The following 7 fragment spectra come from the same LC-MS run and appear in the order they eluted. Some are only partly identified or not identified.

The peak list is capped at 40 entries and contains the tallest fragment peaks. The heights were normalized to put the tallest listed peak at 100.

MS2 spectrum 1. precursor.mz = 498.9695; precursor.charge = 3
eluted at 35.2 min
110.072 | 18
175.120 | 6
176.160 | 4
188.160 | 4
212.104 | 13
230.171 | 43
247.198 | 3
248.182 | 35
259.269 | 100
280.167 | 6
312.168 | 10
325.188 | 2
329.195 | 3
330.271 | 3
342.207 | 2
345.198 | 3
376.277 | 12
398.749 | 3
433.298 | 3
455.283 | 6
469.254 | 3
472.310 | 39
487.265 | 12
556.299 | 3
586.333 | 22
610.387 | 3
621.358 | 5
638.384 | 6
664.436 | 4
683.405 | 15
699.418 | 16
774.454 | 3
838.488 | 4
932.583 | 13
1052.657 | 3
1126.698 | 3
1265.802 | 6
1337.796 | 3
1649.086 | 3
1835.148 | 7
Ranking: {"K(tmt)NPNIIVGTPGR": "95%"}
Ion assignments: y1+ = 175.12, y3+ = 329.20, y5+ = 487.27, y6+ = 586.33, y7+ = 699.42, b2+ = 472.31, b4+ = 683.41, b4++ = 342.21, b5++ = 398.75, y3-NH3+ = 312.17, y5-H2O+ = 469.25, a1+ = 330.27, int PNI = 325.19, intact tag = 230.17

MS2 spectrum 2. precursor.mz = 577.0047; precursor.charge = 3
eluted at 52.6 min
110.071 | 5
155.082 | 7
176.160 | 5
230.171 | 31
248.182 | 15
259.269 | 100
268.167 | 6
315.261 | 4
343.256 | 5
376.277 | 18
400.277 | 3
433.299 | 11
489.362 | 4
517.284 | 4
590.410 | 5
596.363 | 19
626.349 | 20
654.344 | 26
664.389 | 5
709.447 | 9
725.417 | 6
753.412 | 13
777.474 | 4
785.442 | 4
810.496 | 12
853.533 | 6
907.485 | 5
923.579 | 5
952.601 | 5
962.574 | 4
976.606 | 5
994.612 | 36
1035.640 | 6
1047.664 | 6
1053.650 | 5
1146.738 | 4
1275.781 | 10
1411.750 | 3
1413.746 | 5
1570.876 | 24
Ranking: {"(tmt)-K(tmt)TTVTGVEMFR isolated at M+2": "60%", "(tmt)-LK(tmt)DGYGEMK(tmt) isolated at M+1": "10%"}
Ion assignments (top candidate): intact tag = 230.17

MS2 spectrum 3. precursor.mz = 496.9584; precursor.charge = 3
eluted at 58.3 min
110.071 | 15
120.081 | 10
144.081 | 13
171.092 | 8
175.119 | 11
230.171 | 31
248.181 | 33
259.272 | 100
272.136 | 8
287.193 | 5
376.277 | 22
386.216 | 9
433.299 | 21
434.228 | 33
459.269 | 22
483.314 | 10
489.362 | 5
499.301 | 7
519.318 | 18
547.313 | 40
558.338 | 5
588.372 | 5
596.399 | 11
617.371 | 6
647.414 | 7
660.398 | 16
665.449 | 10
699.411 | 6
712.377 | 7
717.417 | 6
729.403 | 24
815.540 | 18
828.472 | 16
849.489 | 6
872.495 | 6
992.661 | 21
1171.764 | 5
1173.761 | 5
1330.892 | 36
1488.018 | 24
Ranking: {"(tmt)-GM(ox)LLVGNVGINR isolated at M+1": "99%"}
Ion assignments: y1+ = 175.12, y4+ = 459.27, y5+ = 558.34, y7+ = 729.40, y8+ = 828.47, b1+ = 287.19, b2+ = 434.23, b3+ = 547.31, b4+ = 660.40, y2-NH3+ = 272.14, y7-NH3+ = 712.38, b3-CH4SO+ = 483.31, b4-CH4SO+ = 596.40, a3+ = 519.32, intact tag = 230.17

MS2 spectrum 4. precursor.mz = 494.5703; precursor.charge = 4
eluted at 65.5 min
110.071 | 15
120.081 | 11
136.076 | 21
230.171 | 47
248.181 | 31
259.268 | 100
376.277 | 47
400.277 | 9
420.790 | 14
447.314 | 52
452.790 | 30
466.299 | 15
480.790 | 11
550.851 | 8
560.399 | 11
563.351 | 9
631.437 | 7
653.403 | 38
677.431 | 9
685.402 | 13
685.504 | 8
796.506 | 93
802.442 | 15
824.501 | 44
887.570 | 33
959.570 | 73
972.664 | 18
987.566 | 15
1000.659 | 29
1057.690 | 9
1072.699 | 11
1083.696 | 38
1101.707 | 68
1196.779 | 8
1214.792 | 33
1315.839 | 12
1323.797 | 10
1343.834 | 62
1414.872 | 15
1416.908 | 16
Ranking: {"(tmt)-VK(tmt)SNLTLEAIAK(tmt) isolated at M+1": "99%"}
Ion assignments: y1+ = 376.28, y2+ = 447.31, y3+ = 560.40, y4+ = 631.44, b4+ = 887.57, b5+ = 1000.66, b6+ = 1101.71, b7+ = 1214.79, b8+ = 1343.83, b9+ = 1414.87, b6-H2O+ = 1083.70, b7-H2O+ = 1196.78, a5+ = 972.66, a8+ = 1315.84, intact tag = 230.17

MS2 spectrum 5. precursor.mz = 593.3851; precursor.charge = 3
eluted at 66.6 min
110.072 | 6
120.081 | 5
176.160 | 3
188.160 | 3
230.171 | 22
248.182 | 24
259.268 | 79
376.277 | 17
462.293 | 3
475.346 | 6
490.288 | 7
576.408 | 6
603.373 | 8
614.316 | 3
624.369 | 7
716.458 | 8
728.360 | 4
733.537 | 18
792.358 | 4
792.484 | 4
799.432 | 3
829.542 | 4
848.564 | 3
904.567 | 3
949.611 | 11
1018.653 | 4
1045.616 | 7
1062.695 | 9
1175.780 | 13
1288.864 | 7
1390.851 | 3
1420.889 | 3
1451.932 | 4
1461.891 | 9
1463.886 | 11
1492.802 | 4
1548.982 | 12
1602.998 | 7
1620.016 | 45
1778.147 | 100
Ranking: {"(tmt)-PYILITDK(tmt)K(tmt)": "99%"}
Ion assignments: y1+ = 376.28, y2+ = 733.54, y3+ = 848.56, y4+ = 949.61, y5+ = 1062.70, y6+ = 1175.78, y7+ = 1288.86, y8+ = 1451.93, b2+ = 490.29, b3+ = 603.37, b4+ = 716.46, b5+ = 829.54, b7+ = 1045.62, a2+ = 462.29, p+ = 1778.15, intact tag = 230.17

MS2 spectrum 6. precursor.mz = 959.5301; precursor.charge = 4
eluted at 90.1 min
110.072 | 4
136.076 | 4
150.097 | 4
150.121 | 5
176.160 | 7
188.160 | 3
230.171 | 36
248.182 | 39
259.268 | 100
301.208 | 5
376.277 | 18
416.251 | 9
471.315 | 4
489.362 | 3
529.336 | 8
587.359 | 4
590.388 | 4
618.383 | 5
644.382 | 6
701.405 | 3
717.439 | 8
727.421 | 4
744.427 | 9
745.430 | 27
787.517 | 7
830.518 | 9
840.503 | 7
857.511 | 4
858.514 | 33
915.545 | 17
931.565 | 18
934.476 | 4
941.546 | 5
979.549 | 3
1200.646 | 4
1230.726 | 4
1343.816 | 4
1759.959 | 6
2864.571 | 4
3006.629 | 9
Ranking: {"(tmt)-K(tmt)AELLC(cam)GIQLQK(tmt)EEVLNMNNQEFLQR isolated at M+2": "25%", "(tmt)-K(tmt)AELLC(cam)GIQLQ(deam)K(tmt)EEVLNMNNQEFLQR isolated at M+1": "10%", "(tmt)-K(tmt)AELLC(cam)GIQLQK(tmt)EEVLNMN(deam)NQEFLQR isolated at M+1": "10%", "(tmt)-K(tmt)AELLC(cam)GIQ(deam)LQK(tmt)EEVLNMNNQEFLQR isolated at M+1": "5%"}
Ion assignments (top candidate): y7+ = 934.48, b3+ = 787.52, b6++ = 587.36, b7+ = 1230.73, b8+ = 1343.82, intact tag = 230.17

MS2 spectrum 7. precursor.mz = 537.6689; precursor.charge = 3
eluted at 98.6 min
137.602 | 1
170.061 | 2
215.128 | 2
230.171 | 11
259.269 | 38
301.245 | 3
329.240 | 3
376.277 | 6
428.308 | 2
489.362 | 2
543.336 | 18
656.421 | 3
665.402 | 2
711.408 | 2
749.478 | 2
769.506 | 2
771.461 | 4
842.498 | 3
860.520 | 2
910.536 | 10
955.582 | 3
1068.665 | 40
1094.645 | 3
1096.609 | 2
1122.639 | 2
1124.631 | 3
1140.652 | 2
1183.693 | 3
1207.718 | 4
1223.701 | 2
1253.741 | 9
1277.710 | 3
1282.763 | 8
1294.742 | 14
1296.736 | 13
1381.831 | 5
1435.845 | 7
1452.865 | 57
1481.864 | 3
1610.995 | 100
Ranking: none found

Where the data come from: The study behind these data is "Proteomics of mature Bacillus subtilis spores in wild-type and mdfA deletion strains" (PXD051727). Organism: Bacillus subtilis PY79. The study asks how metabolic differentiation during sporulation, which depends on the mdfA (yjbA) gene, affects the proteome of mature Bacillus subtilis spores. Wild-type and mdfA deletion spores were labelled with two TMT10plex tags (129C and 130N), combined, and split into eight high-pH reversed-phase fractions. Experimental condition: strain: PY79; material: mature spores; extract: high pH reversed-phase peptide fraction; fraction: 7. The protein sample was treated with trypsin for digestion. Acquisition was done on Orbitrap Fusion.